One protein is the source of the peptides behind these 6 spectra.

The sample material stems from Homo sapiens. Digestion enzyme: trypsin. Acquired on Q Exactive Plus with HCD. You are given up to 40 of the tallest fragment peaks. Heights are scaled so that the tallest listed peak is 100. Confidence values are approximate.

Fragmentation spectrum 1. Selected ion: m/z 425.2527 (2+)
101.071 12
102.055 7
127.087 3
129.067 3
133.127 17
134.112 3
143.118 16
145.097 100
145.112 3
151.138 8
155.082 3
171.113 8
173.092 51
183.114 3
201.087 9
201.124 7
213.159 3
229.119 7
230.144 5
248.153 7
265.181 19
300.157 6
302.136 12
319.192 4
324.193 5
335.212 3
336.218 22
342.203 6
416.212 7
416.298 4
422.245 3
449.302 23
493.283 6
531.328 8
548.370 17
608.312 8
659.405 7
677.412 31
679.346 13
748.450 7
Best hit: TAEVLANK[+4.0251]
Match confidence: 0.99
Marked peaks:
101.071 12 unassigned
102.055 7 immonium E
127.087 3 unassigned
129.067 3 unassigned
133.127 17 y1-H2O
134.112 3 y1-NH3
143.118 16 unassigned
145.097 100 a2
145.112 3 unassigned
151.138 8 y1
155.082 3 b2-H2O
171.113 8 unassigned
173.092 51 b2
183.114 3 unassigned
201.087 9 int AE
201.124 7 int EV-CO
213.159 3 int VL
229.119 7 int EV
230.144 5 unassigned
248.153 7 y2-NH3
265.181 19 y2
300.157 6 int AEV
302.136 12 b3
319.192 4 y3-NH3
324.193 5 int EVL-H2O
335.212 3 unassigned
336.218 22 y3
342.203 6 int EVL
416.212 7 unassigned
416.298 4 unassigned
422.245 3 unassigned
449.302 23 y4
493.283 6 unassigned
531.328 8 unassigned
548.370 17 y5
608.312 8 unassigned
659.405 7 y6-H2O
677.412 31 y6
679.346 13 unassigned
748.450 7 y7

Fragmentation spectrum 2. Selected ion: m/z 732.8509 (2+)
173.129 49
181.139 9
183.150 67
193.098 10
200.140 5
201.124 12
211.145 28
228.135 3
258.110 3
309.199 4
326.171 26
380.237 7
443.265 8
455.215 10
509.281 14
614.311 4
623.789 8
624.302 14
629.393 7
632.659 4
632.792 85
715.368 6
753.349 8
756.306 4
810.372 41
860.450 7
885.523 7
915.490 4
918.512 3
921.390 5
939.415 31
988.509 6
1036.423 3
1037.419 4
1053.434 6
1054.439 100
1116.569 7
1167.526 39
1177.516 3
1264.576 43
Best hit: SIPLDEGEDEAQR[+6.0201]
Match confidence: 0.99
Marked peaks:
173.129 49 a2
181.139 9 y1
183.150 67 int IP-CO
193.098 10 unassigned
200.140 5 unassigned
201.124 12 b2
211.145 28 int IP
228.135 3 unassigned
258.110 3 unassigned
309.199 4 y2
326.171 26 int PLD
380.237 7 y3
443.265 8 unassigned
455.215 10 int PLDE
509.281 14 y4
614.311 4 unassigned
623.789 8 y11-H2O²⁺
624.302 14 y5
629.393 7 unassigned
632.659 4 unassigned
632.792 85 y11²⁺
715.368 6 unassigned
753.349 8 y6
756.306 4 unassigned
810.372 41 y7
860.450 7 unassigned
885.523 7 unassigned
915.490 4 unassigned
918.512 3 unassigned
921.390 5 unassigned
939.415 31 y8
988.509 6 unassigned
1036.423 3 y9-H2O
1037.419 4 y9-NH3
1053.434 6 unassigned
1054.439 100 y9
1116.569 7 unassigned
1167.526 39 y10
1177.516 3 unassigned
1264.576 43 y11

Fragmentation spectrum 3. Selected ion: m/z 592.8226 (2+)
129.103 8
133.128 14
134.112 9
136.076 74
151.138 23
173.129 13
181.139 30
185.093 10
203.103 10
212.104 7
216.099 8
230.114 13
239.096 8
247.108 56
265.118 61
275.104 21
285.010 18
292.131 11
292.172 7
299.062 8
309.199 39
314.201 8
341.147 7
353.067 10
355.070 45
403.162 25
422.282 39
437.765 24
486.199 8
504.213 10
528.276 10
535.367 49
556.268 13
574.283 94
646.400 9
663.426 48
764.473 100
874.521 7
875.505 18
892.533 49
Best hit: EYQTQLIQR[+6.0201]
Match confidence: 0.99
Marked peaks:
129.103 8 unassigned
133.128 14 unassigned
134.112 9 unassigned
136.076 74 immonium Y
151.138 23 unassigned
173.129 13 unassigned
181.139 30 y1
185.093 10 unassigned
203.103 10 unassigned
212.104 7 int QT-H2O
216.099 8 unassigned
230.114 13 int QT
239.096 8 unassigned
247.108 56 unassigned
265.118 61 a2
275.104 21 b2-H2O
285.010 18 unassigned
292.131 11 int YQ
292.172 7 y2-NH3
299.062 8 unassigned
309.199 39 y2
314.201 8 unassigned
341.147 7 unassigned
353.067 10 unassigned
355.070 45 unassigned
403.162 25 b3-H2O
422.282 39 y3
437.765 24 y7-H2O²⁺
486.199 8 unassigned
504.213 10 b4-H2O
528.276 10 unassigned
535.367 49 y4
556.268 13 unassigned
574.283 94 unassigned
646.400 9 y5-NH3
663.426 48 y5
764.473 100 y6
874.521 7 y7-H2O
875.505 18 y7-NH3
892.533 49 y7

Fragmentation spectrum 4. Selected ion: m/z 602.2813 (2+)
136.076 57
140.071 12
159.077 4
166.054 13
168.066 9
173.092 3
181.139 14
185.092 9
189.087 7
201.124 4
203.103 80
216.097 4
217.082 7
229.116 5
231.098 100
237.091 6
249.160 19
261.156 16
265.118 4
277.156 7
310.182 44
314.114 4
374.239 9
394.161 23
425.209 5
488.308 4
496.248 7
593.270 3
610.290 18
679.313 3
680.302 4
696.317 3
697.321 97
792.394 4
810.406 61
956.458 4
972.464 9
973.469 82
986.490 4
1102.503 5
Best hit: TEYLSNADER[+6.0201]
Match confidence: 0.99
Marked peaks:
136.076 57 immonium Y
140.071 12 unassigned
159.077 4 unassigned
166.054 13 unassigned
168.066 9 unassigned
173.092 3 unassigned
181.139 14 y1
185.092 9 unassigned
189.087 7 unassigned
201.124 4 int LS
203.103 80 a2
216.097 4 unassigned
217.082 7 unassigned
229.116 5 unassigned
231.098 100 b2
237.091 6 unassigned
249.160 19 int YL-CO
261.156 16 unassigned
265.118 4 unassigned
277.156 7 int YL
310.182 44 y2
314.114 4 unassigned
374.239 9 unassigned
394.161 23 b3
425.209 5 y3
488.308 4 unassigned
496.248 7 y4
593.270 3 unassigned
610.290 18 y5
679.313 3 y6-H2O
680.302 4 unassigned
696.317 3 unassigned
697.321 97 y6
792.394 4 y7-H2O
810.406 61 y7
956.458 4 unassigned
972.464 9 unassigned
973.469 82 y8
986.490 4 unassigned
1102.503 5 y9

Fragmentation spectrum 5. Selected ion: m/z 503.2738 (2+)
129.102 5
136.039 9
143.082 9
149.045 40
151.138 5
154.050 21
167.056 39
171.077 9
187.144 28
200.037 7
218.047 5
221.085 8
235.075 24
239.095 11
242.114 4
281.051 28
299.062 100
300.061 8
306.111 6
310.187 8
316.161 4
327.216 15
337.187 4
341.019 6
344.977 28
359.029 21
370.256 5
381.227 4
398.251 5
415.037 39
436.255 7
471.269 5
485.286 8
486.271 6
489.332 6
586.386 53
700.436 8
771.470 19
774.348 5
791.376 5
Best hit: SM[+15.9949]ANPPAAVK[+4.0251]
Match confidence: 0.99
Marked peaks:
129.102 5 unassigned
136.039 9 unassigned
143.082 9 unassigned
149.045 40 unassigned
151.138 5 y1
154.050 21 unassigned
167.056 39 unassigned
171.077 9 b2-CH4SO
187.144 28 unassigned
200.037 7 unassigned
218.047 5 unassigned
221.085 8 unassigned
235.075 24 b2
239.095 11 unassigned
242.114 4 b3-CH4SO
281.051 28 unassigned
299.062 100 unassigned
300.061 8 unassigned
306.111 6 b3
310.187 8 unassigned
316.161 4 unassigned
327.216 15 unassigned
337.187 4 unassigned
341.019 6 unassigned
344.977 28 unassigned
359.029 21 unassigned
370.256 5 unassigned
381.227 4 unassigned
398.251 5 unassigned
415.037 39 unassigned
436.255 7 unassigned
471.269 5 prec-CH4SO²⁺
485.286 8 unassigned
486.271 6 unassigned
489.332 6 y5
586.386 53 y6
700.436 8 y7
771.470 19 y8
774.348 5 unassigned
791.376 5 unassigned

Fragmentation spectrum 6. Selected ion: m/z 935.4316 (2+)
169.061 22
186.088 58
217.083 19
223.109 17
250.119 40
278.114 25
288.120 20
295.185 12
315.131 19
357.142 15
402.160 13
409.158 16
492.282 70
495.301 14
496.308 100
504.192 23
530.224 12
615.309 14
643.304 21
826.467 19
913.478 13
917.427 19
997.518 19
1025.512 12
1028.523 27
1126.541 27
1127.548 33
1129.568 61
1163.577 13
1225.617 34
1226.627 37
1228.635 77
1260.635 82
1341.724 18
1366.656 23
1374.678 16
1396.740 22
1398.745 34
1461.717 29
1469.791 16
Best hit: NYMSNPSYNYEIVNR[+6.0201]
Match confidence: 0.99
Marked peaks:
169.061 22 unassigned
186.088 58 unassigned
217.083 19 unassigned
223.109 17 unassigned
250.119 40 a2
278.114 25 b2
288.120 20 unassigned
295.185 12 y2
315.131 19 unassigned
357.142 15 unassigned
402.160 13 unassigned
409.158 16 b3
492.282 70 unassigned
495.301 14 unassigned
496.308 100 unassigned
504.192 23 unassigned
530.224 12 unassigned
615.309 14 unassigned
643.304 21 unassigned
826.467 19 unassigned
913.478 13 y7
917.427 19 unassigned
997.518 19 unassigned
1025.512 12 unassigned
1028.523 27 unassigned
1126.541 27 unassigned
1127.548 33 unassigned
1129.568 61 unassigned
1163.577 13 y9
1225.617 34 unassigned
1226.627 37 unassigned
1228.635 77 unassigned
1260.635 82 y10
1341.724 18 unassigned
1366.656 23 unassigned
1374.678 16 y11
1396.740 22 unassigned
1398.745 34 unassigned
1461.717 29 y12
1469.791 16 unassigned

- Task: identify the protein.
  Cytoplasmic dynein 1 heavy chain 1 (DYNC1H1, Q14204).